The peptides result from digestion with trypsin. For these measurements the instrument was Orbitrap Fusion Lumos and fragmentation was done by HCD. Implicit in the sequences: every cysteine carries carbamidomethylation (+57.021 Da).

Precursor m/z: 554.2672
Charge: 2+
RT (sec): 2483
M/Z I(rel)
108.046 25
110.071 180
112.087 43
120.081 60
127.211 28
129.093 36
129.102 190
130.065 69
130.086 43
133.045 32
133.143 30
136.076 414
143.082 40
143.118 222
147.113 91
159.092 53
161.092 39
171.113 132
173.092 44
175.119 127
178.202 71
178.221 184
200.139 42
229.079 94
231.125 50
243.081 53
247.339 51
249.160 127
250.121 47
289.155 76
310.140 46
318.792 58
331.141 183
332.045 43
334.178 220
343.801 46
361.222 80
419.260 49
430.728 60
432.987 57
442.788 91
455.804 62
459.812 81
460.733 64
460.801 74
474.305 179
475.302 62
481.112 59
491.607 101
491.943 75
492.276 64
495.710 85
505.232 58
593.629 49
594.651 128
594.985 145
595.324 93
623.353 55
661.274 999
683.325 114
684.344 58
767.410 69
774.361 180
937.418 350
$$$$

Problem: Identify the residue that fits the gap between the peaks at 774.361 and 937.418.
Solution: They sit 163.057 apart, and that matches tyrosine (Y) (residue mass 163.063).

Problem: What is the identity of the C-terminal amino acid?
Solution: Arginine, i.e. R.

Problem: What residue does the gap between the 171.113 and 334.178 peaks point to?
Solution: Difference 163.065, in line with tyrosine (Y) (residue mass 163.063).

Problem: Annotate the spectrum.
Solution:
- y5, 661.27
- imm Y, 136.08
- y7, 937.42
- a2, 143.12
- b3, 334.18
- y5^2+, 331.14
- y6, 774.36
- b2, 171.11
- y1, 175.12
- imm R-NH3, 112.09
- imm C(cam), 133.05

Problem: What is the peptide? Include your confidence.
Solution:
  AVYLPNCDR | strong

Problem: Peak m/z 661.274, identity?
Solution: Peak at m/z 661.274, assigned y5: the last 5 residues (PNCDR), charge 1+.

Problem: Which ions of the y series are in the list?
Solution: y1, y5, y6 and y7.